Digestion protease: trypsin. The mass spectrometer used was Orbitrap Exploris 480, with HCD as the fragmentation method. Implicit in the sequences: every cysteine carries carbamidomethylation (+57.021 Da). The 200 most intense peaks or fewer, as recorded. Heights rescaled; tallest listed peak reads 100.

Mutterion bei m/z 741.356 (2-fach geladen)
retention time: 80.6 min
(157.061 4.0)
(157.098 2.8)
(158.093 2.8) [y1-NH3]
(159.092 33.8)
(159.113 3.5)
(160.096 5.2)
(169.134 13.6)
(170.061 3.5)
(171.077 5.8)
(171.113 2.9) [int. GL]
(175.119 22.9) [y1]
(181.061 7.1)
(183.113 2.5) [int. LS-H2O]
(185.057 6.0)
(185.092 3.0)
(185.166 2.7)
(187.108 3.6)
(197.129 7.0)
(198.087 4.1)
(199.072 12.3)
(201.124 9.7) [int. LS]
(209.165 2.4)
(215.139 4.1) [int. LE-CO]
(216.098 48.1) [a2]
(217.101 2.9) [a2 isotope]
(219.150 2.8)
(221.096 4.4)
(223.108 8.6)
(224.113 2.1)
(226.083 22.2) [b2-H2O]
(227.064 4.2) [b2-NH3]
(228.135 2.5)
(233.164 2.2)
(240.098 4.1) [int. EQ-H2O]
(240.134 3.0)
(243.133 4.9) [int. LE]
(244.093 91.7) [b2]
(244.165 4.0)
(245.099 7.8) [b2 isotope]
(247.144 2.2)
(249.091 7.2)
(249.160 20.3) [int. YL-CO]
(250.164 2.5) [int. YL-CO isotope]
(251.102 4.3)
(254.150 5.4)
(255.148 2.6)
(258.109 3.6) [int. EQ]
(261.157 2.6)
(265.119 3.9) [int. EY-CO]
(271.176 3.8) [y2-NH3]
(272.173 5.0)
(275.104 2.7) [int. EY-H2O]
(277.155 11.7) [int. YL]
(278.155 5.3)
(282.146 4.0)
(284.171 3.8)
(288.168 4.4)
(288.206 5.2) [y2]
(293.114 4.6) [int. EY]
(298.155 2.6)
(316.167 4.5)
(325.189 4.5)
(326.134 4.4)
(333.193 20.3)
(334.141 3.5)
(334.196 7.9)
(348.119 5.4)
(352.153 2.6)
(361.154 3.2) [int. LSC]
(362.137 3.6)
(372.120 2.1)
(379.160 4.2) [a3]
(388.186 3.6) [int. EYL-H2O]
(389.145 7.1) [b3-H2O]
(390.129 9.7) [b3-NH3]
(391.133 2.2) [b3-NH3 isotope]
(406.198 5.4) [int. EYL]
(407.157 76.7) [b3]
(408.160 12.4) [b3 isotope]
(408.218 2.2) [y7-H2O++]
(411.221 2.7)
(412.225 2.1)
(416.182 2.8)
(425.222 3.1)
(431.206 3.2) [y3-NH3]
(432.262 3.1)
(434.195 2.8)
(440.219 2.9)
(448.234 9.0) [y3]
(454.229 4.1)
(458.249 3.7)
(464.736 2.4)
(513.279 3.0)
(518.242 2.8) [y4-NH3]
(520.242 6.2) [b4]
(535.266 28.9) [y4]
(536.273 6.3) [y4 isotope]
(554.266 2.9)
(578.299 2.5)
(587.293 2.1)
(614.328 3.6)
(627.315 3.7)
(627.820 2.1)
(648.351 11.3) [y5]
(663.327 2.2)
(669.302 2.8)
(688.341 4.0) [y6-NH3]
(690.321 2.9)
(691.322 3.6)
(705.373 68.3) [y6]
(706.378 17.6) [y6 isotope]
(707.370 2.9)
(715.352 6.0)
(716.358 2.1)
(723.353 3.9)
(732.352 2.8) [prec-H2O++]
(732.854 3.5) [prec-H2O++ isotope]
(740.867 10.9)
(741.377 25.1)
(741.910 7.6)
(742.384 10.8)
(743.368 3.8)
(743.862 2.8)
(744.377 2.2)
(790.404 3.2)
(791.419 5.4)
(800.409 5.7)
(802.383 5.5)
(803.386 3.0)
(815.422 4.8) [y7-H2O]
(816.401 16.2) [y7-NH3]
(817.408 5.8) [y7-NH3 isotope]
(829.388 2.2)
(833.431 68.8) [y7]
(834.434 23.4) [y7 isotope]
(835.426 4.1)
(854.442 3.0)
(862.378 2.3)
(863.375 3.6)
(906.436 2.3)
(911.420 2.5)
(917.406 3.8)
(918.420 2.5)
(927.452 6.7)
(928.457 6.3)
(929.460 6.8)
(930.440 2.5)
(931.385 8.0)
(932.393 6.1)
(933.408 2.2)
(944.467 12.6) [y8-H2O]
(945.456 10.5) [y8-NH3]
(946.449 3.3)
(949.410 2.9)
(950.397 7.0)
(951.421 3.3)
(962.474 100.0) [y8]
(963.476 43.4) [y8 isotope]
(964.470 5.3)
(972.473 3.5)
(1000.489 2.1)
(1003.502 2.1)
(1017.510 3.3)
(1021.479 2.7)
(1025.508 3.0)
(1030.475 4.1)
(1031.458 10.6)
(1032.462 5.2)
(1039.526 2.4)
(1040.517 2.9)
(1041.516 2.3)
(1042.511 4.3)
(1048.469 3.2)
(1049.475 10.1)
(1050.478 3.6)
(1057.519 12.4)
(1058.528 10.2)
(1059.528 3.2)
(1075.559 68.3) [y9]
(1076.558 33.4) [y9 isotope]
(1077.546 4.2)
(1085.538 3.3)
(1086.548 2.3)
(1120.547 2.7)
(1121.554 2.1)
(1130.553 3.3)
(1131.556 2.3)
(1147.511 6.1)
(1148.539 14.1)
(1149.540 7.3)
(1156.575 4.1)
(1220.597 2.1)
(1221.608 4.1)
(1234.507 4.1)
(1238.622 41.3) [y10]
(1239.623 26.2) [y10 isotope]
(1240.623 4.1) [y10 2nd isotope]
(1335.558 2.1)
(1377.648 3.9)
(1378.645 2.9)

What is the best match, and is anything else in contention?
NEYLEQGLSCLR
P(correct): 99%